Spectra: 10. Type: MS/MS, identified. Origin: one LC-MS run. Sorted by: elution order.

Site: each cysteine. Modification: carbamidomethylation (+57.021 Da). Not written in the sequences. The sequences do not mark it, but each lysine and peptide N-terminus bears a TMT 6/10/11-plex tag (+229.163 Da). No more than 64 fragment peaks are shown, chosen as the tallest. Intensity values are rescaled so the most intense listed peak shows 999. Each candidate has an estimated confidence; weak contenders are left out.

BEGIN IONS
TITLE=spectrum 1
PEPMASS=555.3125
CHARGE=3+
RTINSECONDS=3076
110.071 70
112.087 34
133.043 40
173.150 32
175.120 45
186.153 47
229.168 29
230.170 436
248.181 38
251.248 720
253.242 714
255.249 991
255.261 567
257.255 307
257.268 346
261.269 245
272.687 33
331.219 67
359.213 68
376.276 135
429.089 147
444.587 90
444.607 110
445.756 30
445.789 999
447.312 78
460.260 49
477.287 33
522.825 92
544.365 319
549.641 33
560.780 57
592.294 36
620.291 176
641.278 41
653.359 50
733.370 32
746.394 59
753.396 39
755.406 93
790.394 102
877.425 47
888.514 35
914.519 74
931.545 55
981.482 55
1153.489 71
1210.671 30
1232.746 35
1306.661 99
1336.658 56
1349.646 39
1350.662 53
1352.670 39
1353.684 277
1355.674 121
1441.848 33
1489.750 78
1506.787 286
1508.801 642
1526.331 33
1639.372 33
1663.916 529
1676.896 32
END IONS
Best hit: ETCIGSSRPAK [0.90]
Identified fragments:
376.276 y1
447.312 y2
544.365 y3
272.687 y3 2+
931.545 y7
522.825 y8 2+
653.359 y10 2+
359.213 b1
460.260 b2
620.291 b3
733.370 b4
790.394 b5
877.425 b6
560.780 b8 2+
914.519 y7-NH3
331.219 a1
592.294 a3
549.641 p-NH3 3+
1663.916 p
112.087 imm. R-NH3
133.043 imm. C(cam)
230.170 intact tag

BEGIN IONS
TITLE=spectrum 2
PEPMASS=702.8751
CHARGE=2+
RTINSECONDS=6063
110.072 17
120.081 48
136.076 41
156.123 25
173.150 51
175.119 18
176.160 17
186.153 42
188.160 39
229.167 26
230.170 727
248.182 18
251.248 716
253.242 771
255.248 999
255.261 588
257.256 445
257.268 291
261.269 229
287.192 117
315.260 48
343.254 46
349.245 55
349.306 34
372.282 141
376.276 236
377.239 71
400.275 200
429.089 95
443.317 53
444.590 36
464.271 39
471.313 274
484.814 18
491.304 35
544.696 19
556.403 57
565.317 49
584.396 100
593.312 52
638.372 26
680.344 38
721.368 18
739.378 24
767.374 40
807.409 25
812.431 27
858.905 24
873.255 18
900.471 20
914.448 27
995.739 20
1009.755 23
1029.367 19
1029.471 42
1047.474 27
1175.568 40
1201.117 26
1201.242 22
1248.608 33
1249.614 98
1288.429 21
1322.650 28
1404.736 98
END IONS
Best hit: FSESSFDK [0.90]
Identified fragments:
376.276 y1
491.304 y2
638.372 y3
812.431 y5
377.239 b1
464.271 b2
593.312 b3
680.344 b4
767.374 b5
914.448 b6
1029.471 b7
349.245 a1
565.317 a3
739.378 a5
1404.736 p
120.081 imm. F
230.170 intact tag

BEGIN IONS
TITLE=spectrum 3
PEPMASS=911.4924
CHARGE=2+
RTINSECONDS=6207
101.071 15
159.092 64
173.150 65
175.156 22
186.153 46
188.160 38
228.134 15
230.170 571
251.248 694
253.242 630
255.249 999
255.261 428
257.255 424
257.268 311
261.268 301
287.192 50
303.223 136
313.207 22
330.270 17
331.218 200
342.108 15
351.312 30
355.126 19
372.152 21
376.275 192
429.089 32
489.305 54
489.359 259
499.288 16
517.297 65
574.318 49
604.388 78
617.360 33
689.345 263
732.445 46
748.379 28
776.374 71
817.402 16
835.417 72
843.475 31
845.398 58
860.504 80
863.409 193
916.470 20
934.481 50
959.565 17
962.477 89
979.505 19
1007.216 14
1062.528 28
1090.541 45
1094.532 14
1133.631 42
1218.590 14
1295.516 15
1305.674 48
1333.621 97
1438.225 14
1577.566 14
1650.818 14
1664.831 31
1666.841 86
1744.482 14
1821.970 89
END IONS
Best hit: TWGDSSVQQDIK [0.99]
Identified fragments:
376.275 y1
489.359 y2
604.388 y3
732.445 y4
860.504 y5
959.565 y6
1133.631 y8
1305.674 y10
331.218 b1
517.297 b2
574.318 b3
689.345 b4
776.374 b5
863.409 b6
962.477 b7
1090.541 b8
1218.590 b9
1333.621 b10
843.475 y5-NH3
499.288 b2-H2O
845.398 b6-H2O
303.223 a1
489.305 a2
748.379 a5
835.417 a6
934.481 a7
1821.970 p
372.152 int. QQD
101.071 imm. Q
159.092 imm. W
230.170 intact tag

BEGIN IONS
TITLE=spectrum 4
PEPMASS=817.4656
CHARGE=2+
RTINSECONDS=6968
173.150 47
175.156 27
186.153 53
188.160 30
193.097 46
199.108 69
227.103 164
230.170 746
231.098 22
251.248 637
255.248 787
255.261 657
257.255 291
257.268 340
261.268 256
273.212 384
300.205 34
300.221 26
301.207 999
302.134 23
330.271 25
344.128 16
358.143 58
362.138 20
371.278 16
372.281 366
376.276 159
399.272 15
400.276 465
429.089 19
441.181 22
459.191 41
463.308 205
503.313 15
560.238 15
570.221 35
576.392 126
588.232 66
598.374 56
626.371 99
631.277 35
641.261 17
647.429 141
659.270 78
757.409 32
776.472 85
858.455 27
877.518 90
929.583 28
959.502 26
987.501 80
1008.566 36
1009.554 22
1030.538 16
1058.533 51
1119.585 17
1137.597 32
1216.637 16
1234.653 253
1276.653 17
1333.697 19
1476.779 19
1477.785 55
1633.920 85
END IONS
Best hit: AVPEMTEALSK [0.99]
Identified fragments:
376.276 y1
463.308 y2
576.392 y3
647.429 y4
776.472 y5
877.518 y6
1008.566 y7
1137.597 y8
1234.653 y9
301.207 b1
400.276 b2
626.371 b4
757.409 b5
858.455 b6
987.501 b7
1058.533 b8
1119.585 y8-H2O
1216.637 y9-H2O
273.212 a1
372.281 a2
598.374 a4
959.502 a7
1030.538 a8
1633.920 p
199.108 int. PE-CO
227.103 int. PE
231.098 int. TE
302.134 int. TEA
344.128 int. EMT-H2O
358.143 int. PEM
362.138 int. EMT
459.191 int. PEMT
588.232 int. PEMTE
659.270 int. PEMTEA
230.170 intact tag

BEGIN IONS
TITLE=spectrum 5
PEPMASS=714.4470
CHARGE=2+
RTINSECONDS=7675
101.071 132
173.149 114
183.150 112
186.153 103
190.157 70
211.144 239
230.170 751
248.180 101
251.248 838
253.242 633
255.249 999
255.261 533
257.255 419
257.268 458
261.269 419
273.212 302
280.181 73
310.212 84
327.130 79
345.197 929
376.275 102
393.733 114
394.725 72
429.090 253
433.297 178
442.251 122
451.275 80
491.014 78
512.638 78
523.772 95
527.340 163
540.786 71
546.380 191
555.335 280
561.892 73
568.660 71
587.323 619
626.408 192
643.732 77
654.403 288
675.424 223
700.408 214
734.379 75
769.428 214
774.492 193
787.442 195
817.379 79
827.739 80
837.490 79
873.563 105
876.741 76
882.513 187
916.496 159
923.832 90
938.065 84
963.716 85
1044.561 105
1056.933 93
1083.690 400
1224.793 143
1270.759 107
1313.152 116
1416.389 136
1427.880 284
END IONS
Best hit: DPLVVELGK [0.99]
Identified fragments:
376.275 y1
433.297 y2
546.380 y3
675.424 y4
774.492 y5
873.563 y6
1083.690 y8
345.197 b1
442.251 b2
555.335 b3
654.403 b4
882.513 b6
527.340 a3
626.408 a4
1427.880 p
310.212 int. PLV
230.170 intact tag

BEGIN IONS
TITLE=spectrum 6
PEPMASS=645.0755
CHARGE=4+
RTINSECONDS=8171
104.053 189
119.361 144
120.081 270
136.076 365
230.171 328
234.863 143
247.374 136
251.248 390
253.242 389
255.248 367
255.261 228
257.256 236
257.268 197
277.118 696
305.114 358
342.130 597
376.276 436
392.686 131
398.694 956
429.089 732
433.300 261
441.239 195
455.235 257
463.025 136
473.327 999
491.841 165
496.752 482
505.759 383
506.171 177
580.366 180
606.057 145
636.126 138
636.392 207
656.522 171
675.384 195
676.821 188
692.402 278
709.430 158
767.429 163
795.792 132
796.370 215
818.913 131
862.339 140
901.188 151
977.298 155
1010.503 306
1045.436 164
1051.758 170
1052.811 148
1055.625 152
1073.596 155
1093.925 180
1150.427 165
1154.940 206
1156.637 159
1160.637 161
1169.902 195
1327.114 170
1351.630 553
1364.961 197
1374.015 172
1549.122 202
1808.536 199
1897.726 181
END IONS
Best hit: AAHGDDITPEDVMSAAMYPK [0.90]
Identified fragments:
376.276 y1
473.327 y2
636.392 y3
767.429 y4
796.370 b6
398.694 b6 2+
455.235 b7 2+
1010.503 b8
505.759 b8 2+
1351.630 b11
496.752 b8-H2O 2+
342.130 int. PED
104.053 imm. M
136.076 imm. Y
230.171 intact tag

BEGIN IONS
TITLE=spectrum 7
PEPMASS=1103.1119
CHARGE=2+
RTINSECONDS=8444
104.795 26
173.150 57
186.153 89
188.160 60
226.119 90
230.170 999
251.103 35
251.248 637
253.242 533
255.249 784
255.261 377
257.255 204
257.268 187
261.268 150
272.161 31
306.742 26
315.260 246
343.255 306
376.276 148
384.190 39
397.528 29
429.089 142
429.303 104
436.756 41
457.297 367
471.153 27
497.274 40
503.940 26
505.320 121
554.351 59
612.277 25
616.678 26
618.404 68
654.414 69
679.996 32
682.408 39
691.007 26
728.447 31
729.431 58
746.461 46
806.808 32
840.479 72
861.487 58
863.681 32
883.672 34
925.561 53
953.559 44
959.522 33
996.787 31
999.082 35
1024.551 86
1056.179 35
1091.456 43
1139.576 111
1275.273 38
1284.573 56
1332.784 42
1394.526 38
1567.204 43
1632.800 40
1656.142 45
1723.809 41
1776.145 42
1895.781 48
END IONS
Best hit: LNPQTGLIDYDQLEK [0.99]
Identified fragments:
376.276 y1
505.320 y2
618.404 y3
746.461 y4
861.487 y5
1024.551 y6
1139.576 y7
343.255 b1
457.297 b2
554.351 b3
682.408 b4
840.479 b6
953.559 b7
728.447 y4-H2O
729.431 y4-NH3
315.260 a1
429.303 a2
654.414 a4
925.561 a7
272.161 int. TGL
384.190 int. PQTG
497.274 int. PQTGL
230.170 intact tag

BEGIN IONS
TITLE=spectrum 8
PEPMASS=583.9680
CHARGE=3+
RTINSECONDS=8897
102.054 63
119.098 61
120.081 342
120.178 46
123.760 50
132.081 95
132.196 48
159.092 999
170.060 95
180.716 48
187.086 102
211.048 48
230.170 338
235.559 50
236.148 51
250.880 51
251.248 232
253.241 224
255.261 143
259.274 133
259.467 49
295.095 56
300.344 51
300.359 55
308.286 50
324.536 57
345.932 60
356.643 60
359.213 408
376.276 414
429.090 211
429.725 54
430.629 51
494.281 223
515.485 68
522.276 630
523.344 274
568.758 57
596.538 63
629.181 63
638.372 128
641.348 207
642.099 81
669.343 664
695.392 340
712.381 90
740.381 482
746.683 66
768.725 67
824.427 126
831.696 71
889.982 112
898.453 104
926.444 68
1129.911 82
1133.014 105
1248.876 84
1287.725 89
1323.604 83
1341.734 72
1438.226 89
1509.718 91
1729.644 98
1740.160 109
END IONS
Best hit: EYFAWEGDFK [0.99]
Identified fragments:
376.276 y1
523.344 y2
638.372 y3
695.392 y4
824.427 y5
359.213 b1
522.276 b2
669.343 b3
740.381 b4
494.281 a2
641.348 a3
102.054 imm. E
120.081 imm. F
159.092 imm. W
230.170 intact tag

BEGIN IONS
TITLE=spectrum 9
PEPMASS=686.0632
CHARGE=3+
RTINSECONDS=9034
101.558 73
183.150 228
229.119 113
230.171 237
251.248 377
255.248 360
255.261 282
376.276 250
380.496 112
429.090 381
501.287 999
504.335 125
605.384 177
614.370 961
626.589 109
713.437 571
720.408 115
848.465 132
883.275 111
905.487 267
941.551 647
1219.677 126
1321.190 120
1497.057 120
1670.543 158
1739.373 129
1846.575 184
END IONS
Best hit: GVDIVLDPLGGADTQK [0.99]
Identified fragments:
376.276 y1
504.335 y2
605.384 y3
720.408 y4
848.465 y6
905.487 y7
501.287 b3
614.370 b4
713.437 b5
941.551 b7
229.119 int. DI
230.171 intact tag

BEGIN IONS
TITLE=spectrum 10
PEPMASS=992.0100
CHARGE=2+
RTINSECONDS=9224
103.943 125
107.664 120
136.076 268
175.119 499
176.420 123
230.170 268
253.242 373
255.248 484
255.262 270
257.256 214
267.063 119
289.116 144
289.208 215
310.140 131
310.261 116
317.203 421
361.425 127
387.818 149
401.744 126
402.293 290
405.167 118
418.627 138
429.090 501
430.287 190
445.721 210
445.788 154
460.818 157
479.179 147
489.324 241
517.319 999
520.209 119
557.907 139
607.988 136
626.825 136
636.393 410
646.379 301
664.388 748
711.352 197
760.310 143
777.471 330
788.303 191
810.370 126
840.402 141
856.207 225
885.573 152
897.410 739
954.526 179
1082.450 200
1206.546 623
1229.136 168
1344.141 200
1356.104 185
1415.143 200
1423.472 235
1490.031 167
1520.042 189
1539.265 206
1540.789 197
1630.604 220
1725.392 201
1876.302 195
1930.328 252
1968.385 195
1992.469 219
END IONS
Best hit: SISFIPPDGEYELMR [0.99]
Identified fragments:
175.119 y1
711.352 y5
897.410 y7
1206.546 y10
317.203 b1
430.287 b2
517.319 b3
664.388 b4
777.471 b5
646.379 b4-H2O
289.208 a1
402.293 a2
489.324 a3
636.393 a4
310.140 int. PPD
479.179 int. GEYE
136.076 imm. Y
230.170 intact tag

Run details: Sample organism: Cyprinodon variegatus. Proteolysis: trypsin. Instrument: LTQ Orbitrap Elite.